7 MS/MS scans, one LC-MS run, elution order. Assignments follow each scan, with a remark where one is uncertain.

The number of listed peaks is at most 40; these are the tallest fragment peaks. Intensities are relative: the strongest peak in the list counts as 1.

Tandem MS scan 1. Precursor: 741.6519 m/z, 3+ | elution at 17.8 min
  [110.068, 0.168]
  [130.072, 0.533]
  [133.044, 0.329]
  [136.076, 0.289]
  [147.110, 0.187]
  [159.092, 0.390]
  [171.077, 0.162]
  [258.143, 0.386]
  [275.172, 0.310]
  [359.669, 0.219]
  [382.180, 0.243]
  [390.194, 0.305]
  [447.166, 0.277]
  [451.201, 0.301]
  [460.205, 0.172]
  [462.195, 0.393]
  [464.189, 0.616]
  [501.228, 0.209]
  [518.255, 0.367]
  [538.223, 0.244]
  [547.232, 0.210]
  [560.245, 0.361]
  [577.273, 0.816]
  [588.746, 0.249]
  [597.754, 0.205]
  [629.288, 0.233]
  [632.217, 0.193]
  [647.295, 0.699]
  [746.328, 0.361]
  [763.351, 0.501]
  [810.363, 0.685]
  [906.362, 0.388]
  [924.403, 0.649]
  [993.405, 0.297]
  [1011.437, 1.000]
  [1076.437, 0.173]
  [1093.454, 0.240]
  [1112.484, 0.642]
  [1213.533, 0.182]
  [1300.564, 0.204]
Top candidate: (+26)-QDGHLWC(cam)STTSNYEQDQK, 0.75
Peak annotations:
133.044  imm(C(cam))
136.076  imm(Y)
147.110  y1
159.092  imm(W)
258.143  y2-NH3
275.172  y2
382.180  b6++
390.194  y3
447.166  b4-NH3
462.195  b7++
464.189  b4
501.228  y4-NH3
518.255  y4
547.232  b9-H2O++
560.245  b5-NH3
577.273  b5
597.754  b10-H2O++
629.288  y5-H2O
647.295  y5
746.328  b6-NH3
763.351  b6
810.363  y6
906.362  b7-NH3
924.403  y7
1011.437  y8
1093.454  b9-H2O
1112.484  y9
1213.533  y10
1300.564  y11

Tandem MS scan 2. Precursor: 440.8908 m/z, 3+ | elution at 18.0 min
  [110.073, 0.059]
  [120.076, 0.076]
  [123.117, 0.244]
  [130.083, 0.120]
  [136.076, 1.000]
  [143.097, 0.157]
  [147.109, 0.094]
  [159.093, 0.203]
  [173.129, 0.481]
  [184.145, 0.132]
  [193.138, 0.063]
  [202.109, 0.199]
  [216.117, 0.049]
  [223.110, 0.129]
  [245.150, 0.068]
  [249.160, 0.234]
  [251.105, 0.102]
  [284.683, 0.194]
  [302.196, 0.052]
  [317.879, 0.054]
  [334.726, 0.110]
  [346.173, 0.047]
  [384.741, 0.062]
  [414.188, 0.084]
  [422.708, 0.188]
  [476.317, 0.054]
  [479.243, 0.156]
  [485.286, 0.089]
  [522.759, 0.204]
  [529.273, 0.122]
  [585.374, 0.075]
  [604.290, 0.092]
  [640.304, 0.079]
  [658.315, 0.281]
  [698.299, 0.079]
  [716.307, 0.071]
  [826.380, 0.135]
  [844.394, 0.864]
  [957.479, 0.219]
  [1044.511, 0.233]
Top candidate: IYSLWEH(cam)STK, 0.70
Peak annotations:
110.073  imm(H)
136.076  imm(Y)
159.093  y3-H2O++
223.110  internal-YS-CO
249.160  a2
251.105  internal-YS
346.173  b3-H2O
414.188  y6-NH3++
479.243  y7++
522.759  y8++
529.273  y4
604.290  y9++
640.304  y5-H2O
658.315  y5
826.380  y6-H2O
844.394  y6
957.479  y7
1044.511  y8

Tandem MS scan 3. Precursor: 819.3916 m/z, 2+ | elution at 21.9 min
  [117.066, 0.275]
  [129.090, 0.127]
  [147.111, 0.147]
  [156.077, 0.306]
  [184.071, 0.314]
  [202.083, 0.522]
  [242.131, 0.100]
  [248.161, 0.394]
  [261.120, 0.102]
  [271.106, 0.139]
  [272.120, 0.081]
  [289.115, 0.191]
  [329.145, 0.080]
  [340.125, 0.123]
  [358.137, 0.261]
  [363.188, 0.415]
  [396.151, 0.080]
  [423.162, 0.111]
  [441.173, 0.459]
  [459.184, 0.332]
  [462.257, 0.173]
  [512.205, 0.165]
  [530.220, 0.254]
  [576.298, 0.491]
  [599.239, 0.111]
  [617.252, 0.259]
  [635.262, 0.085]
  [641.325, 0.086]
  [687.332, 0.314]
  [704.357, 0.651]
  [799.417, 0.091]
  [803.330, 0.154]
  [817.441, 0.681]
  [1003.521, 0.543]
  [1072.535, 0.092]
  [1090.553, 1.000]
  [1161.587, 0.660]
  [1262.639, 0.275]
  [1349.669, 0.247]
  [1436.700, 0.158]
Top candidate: (cam)-SGSSTASWIQNVDTK, 0.65
Peak annotations:
117.066  a1
147.111  y1
184.071  b2-H2O
202.083  b2
248.161  y2
261.120  a3
271.106  b3-H2O
289.115  b3
329.145  internal-NVD
358.137  b4-H2O
363.188  y3
459.184  b5-H2O
462.257  y4
530.220  b6-H2O
576.298  y5
617.252  b7-H2O
635.262  b7
687.332  y6-NH3
704.357  y6
803.330  b8-H2O
817.441  y7
1003.521  y8
1072.535  y9-H2O
1090.553  y9
1161.587  y10
1262.639  y11
1349.669  y12
1436.700  y13

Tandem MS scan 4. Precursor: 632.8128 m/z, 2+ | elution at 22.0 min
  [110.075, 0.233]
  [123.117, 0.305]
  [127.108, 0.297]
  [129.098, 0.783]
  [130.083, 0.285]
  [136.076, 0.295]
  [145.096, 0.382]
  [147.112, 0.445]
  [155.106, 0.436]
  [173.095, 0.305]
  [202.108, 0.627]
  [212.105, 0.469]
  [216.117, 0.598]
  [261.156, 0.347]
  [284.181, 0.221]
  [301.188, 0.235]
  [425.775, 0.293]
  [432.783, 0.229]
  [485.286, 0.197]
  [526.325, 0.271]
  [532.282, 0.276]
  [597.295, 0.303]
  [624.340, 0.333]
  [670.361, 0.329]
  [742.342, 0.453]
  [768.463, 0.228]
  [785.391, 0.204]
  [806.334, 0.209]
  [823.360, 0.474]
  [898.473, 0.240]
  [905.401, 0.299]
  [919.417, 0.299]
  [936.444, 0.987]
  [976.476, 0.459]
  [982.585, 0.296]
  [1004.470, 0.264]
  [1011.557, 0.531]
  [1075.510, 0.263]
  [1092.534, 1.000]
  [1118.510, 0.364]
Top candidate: ATGVLYDYVNK, carrying a sodium ion in place of a proton (+21.982 Da) at an undetermined site, 0.90
Peak annotations:
136.076  imm(Y)
145.096  a2
147.112  y1
212.105  b3-H2O
261.156  y2
597.295  y10++
742.342  b7
806.334  y6-NH3
823.360  y6
905.401  b8
919.417  y7-NH3
936.444  y7
976.476  a9
1004.470  b9
1075.510  y9-NH3
1092.534  y9
1118.510  b10

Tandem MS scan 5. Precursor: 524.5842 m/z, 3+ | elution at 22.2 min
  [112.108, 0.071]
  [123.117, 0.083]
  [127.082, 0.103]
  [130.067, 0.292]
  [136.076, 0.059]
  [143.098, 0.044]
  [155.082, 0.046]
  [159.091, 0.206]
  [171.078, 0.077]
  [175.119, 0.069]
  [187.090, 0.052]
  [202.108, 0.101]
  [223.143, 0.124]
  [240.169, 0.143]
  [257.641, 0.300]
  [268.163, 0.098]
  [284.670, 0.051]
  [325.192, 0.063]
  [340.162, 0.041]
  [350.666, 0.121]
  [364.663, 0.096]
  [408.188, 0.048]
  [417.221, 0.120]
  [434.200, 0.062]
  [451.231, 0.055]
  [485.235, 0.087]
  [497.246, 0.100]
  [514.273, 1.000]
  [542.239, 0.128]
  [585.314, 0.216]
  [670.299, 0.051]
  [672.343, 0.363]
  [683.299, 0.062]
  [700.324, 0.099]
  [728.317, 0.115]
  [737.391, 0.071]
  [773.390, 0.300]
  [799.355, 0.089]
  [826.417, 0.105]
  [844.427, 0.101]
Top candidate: (+26)-QLGC(cam)GWATSAPGNAR, 0.90
Modified residues: an acetaldehyde adduct on the N-terminus and carbamidomethylation on C4
Intensity explained: 67%
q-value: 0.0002
Peak annotations:
155.082  b1
159.091  imm(W)
175.119  y1
240.169  a2
257.641  y5++
268.163  b2
340.162  internal-APGN
417.221  y4
497.246  y5-NH3
514.273  y5
542.239  b5
585.314  y6
672.343  y7
700.324  y14-H2O++
728.317  b6
773.390  y8
799.355  b7
826.417  y9-H2O
844.427  y9

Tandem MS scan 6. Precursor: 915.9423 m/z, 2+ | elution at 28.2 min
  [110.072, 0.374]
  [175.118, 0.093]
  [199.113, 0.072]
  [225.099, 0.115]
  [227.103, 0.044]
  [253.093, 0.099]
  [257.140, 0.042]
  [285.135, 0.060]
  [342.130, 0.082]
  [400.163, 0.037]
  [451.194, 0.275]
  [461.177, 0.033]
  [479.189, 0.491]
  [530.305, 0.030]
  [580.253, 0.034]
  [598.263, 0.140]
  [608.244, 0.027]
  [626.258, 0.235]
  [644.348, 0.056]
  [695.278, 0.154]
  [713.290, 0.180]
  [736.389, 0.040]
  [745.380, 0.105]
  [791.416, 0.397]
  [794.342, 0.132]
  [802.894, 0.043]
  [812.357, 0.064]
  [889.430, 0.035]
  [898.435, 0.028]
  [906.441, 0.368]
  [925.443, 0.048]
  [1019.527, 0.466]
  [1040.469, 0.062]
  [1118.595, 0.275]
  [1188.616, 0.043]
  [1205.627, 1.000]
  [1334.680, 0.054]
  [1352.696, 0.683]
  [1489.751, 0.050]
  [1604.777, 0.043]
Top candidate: (+26)-AEDHFSVIDFNQNIR, 0.85
Modified residues: an acetaldehyde adduct on the N-terminus
Intensity explained: 96%
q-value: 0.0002
Peak annotations:
110.072  imm(H)
175.118  y1
225.099  internal-DH-CO
227.103  b2
253.093  internal-DH
257.140  internal-HF-CO
285.135  internal-HF
342.130  b3
400.163  internal-DHF
451.194  a4
461.177  b4-H2O
479.189  b4
530.305  y4
598.263  a5
608.244  b5-H2O
626.258  b5
644.348  y5
695.278  b6-H2O
713.290  b6
745.380  y12++
791.416  y6
794.342  b7-H2O
802.894  y13++
812.357  b7
906.441  y7
925.443  b8
1019.527  y8
1040.469  b9
1118.595  y9
1205.627  y10
1334.680  y11-H2O
1352.696  y11
1489.751  y12
1604.777  y13

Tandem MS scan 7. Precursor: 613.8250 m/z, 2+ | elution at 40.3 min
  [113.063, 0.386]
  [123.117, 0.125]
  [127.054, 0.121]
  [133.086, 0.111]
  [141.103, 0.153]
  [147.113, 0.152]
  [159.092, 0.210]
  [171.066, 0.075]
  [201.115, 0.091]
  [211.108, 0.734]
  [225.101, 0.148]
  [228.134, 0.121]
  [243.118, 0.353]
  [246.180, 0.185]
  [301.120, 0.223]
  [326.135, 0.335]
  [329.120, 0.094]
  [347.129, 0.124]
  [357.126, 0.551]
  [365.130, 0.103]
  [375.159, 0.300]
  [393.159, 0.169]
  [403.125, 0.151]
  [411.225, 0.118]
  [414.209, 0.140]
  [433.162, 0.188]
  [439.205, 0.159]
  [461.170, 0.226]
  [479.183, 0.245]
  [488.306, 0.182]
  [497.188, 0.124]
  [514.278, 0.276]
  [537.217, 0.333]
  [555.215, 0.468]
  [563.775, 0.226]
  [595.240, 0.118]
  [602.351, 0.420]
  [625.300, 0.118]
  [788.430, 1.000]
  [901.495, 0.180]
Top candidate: ID(-h2o)DIWNLEVK, 0.85
Modified residues: dehydration on D2
Intensity explained: 35%
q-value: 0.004
Peak annotations:
147.113  y1
159.092  imm(W)
211.108  b2
246.180  y2
326.135  b3
488.306  y4
602.351  y5
625.300  b5
788.430  y6

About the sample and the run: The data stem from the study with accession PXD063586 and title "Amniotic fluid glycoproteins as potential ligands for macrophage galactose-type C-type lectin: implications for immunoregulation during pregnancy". Sample origin: Homo sapiens. Sample conditions: material: amniotic fluid. Enzyme used for proteolysis: trypsin. What were the spectra measured on? Orbitrap Exploris 480.